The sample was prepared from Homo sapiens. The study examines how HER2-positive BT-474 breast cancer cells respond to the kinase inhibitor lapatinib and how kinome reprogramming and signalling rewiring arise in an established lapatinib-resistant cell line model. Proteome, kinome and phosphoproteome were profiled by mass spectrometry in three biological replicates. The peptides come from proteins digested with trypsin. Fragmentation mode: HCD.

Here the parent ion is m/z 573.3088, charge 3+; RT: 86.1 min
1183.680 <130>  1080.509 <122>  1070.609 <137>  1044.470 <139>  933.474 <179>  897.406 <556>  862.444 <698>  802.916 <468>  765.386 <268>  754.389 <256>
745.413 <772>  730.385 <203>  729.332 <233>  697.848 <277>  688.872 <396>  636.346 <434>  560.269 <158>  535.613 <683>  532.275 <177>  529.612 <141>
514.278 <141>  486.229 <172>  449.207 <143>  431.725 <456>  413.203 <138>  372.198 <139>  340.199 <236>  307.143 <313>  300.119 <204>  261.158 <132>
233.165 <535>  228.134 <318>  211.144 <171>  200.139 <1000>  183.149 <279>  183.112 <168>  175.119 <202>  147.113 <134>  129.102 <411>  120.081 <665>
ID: LPIKWM(ox)APESINFR
P(correct): 75%
Other contenders: LPIKWMSPESINFR (20%)
More than one peptide fits the precursor and some of the fragments.
Neutral mass: 1716.905 Da
Labelled peaks (first sequence):
175.12 y(1)
636.35 y(5)
765.39 y(6)
862.44 y(7)
431.73 y(7)++
933.47 y(8)
1080.51 y(9)
697.85 y(11)++
754.39 y(12)++
802.92 y(13)++
535.61 y(13)+++
211.14 b(2)
183.15 a(2)
120.08 immonium F